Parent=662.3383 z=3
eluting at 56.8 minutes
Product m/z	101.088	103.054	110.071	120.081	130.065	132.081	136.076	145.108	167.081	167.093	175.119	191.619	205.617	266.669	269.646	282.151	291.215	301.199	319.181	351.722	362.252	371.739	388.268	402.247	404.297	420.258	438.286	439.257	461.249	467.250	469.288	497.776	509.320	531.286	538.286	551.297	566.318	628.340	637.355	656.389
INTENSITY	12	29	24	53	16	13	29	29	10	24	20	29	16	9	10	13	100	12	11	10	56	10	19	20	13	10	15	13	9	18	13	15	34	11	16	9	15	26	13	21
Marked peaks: y1 291.215 | y2 362.252 | y3 509.320 | y4 656.389 | b2++ 205.617 | b3 538.286 | b3++ 269.646 | b4 637.355 | b4++ 319.181 | immonium H 110.071 | immonium F 120.081 | immonium Y 136.076 | cleaved tag 145.108
Interpretation: [iTRAQ4plex]-AH[Carbamidomethyl]QVVEDGYEFFAK[iTRAQ4plex] (fair)

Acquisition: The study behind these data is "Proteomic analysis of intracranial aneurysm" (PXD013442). Sample organism: Homo sapiens. The sample: material: brain vessel tissue; groups in itraq mix: control and three intracranial aneurysm subgroups (pooled). Protein digestion was performed with trypsin. Recorded with HCD fragmentation (instrument: LTQ Orbitrap).